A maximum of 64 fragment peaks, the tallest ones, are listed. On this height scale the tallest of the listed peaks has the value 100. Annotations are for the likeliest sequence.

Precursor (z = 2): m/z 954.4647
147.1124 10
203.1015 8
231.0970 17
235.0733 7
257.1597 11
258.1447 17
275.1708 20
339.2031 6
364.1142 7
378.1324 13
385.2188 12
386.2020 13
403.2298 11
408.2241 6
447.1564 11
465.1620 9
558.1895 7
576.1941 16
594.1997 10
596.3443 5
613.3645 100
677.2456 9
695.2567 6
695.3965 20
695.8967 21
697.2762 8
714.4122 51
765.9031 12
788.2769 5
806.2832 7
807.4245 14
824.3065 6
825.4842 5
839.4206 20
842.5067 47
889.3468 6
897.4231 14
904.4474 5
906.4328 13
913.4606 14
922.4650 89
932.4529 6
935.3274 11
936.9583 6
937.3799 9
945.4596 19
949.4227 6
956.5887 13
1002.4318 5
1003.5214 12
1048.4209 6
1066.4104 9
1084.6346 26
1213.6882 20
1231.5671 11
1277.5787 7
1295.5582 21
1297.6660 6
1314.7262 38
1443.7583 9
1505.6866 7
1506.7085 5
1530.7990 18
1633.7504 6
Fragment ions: y1+ 147.1124, y2+ 275.1708, y3+ 403.2298, y5+ 613.3645, y6+ 714.4122, y7+ 842.5067, y9+ 1084.6346, y10+ 1213.6882, y11+ 1314.7262, y12+ 1443.7583, y13+ 1530.7990, y13++ 765.9031, y14++ 839.4206, b2+ 231.0970, b3+ 378.1324, b4+ 465.1620, b5+ 594.1997, b6+ 695.2567, b7+ 824.3065, b9+ 1066.4104, b11+ 1295.5582, b13+ 1505.6866, b14+ 1633.7504, y2-H2O+ 257.1597, y2-NH3+ 258.1447, y3-H2O+ 385.2188, y3-NH3+ 386.2020, y5-NH3+ 596.3443, y7-NH3+ 825.4842, y14-CH4SO++ 807.4245, b4-H2O+ 447.1564, b5-H2O+ 576.1941, b6-H2O+ 677.2456, b7-H2O+ 806.2832, b8-H2O+ 935.3274, b9-H2O+ 1048.4209, b11-CH4SO+ 1231.5671, a2+ 203.1015, precursor-CH4SO++ 922.4650, precursor-H2O++ 945.4596, int M(+15.99)S 235.0733, int PLQ 339.2031, int EM(+15.99)S 364.1142
What it could be: {"TEM(+15.99)SETEEIKTPLQQK": 0.99}
Modified residues: oxidation on M3
Intensity explained: 80%
Stretches of unproven order: T1-E2, E8-I9, P12-L13

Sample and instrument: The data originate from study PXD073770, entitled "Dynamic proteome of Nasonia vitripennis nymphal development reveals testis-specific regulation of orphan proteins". The sample was sourced from Nasonia vitripennis. Peptides were produced with trypsin as the protease. Which instrument? Q Exactive HF.